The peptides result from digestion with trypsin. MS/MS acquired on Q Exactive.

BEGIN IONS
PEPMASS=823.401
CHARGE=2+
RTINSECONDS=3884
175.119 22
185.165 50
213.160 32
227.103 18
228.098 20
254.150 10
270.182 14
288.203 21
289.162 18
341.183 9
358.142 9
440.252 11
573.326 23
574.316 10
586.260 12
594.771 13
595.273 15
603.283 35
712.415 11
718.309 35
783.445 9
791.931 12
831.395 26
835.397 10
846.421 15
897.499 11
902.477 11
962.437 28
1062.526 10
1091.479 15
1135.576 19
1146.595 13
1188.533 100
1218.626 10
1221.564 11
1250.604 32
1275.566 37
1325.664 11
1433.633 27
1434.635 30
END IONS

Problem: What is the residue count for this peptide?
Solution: 15 amino acid residues.

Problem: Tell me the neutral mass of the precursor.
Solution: 1644.787 Da, the result of (m/z minus 1.00728) times 2.

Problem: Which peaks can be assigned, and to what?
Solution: 175.119 is y1 +R; 289.162 is y2 +N; 603.283 is y5 +NAE; 718.309 is y6 +D; 831.395 is y7 +I; 962.437 is y8 +M; 1091.479 is y9 +E; 1188.533 is y10 +P; 594.771 is y10(2+); 1275.566 is y11 +S; 1433.633 is y13 +GT; 213.160 is b2 +VL; 270.182 is b3 +G; 586.260 is y5-17; 440.252 is b5-18; 185.165 is a2; 227.103 is int PE; 358.142 is int PEM; 595.273 is y10(2+)+i; 1434.635 is y13+i

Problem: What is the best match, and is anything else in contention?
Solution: VLGTSPEMIDNAENR (very high, 99%)